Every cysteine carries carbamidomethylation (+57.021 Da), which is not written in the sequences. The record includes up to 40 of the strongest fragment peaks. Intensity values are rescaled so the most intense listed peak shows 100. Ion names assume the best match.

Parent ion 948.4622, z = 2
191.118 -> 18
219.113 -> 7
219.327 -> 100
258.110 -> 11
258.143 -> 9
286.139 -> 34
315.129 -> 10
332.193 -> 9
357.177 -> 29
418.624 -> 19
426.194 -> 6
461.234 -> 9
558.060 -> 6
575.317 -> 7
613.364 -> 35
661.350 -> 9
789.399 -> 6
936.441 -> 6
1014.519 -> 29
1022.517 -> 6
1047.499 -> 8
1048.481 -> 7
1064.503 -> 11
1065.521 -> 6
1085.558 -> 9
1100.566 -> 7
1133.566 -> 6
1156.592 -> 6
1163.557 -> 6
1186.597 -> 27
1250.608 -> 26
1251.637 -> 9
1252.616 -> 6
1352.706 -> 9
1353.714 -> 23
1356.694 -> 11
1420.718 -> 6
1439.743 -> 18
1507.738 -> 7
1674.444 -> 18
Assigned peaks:
- 461.234: y4
- 661.350: y6
- 789.399: y7
- 936.441: y8
- 1064.503: y9
- 1163.557: y10
- 1250.608: y11
- 1420.718: y13
- 219.113: b2
- 258.143: y2-H2O
- 1186.597: y11-CH4SO
- 191.118: a2
Candidate peptides:
* AFQEGLSVQM[Oxidation]QSLNAEK, probability 0.99
Molecular formula: C80H130N22O29S
Calculated monoisotopic mass: 1894.9095 Da
Error: +0.2 ppm
Bonds covered: 9 of 16
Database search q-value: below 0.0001
Neutral mass: 1894.910 Da
Order not shown by the fragments: A1-F2, Q3-E4, G5-L6, S12-L13, N14-K17
Likely also present: AVDAVSPVAAGADSAPAIGQK (2+), giving b3 286.139, y3 332.193, b4 357.177, y6 613.364, y11 1014.519, y12 1085.558, y13 1156.592, y15 1352.706, y16 1439.743

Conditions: The origin of the sample is Drosophila melanogaster. Recorded for this sample: material: flight muscle. The digesting enzyme was trypsin. Instrument and fragmentation method: Q Exactive HF, HCD.